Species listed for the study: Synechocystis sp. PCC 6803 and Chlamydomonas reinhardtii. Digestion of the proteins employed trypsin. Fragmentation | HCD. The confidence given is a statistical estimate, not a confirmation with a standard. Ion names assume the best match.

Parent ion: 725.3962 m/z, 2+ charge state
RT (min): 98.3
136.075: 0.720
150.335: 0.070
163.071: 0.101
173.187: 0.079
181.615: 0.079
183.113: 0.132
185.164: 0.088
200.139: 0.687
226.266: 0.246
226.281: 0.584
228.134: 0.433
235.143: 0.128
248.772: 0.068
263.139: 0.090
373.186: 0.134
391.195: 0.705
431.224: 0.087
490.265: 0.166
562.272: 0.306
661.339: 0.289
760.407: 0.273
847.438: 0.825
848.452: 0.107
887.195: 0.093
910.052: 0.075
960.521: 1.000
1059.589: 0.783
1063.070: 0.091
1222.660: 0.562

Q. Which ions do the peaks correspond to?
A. y9+ = 960.521, y8+ = 847.438, y10+ = 1059.589, imm. Y = 136.075, b3+ = 391.195, a2+ = 200.139, y11+ = 1222.660, b2+ = 228.134, y5+ = 562.272, y6+ = 661.339, y7+ = 760.407, b4+ = 490.265, b3-H2O+ = 373.186, internal YV-CO = 235.143, internal YV = 263.139

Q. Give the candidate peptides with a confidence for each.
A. NLYVISVVGWGSR
Match probability: 99%

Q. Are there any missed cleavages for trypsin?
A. There are none.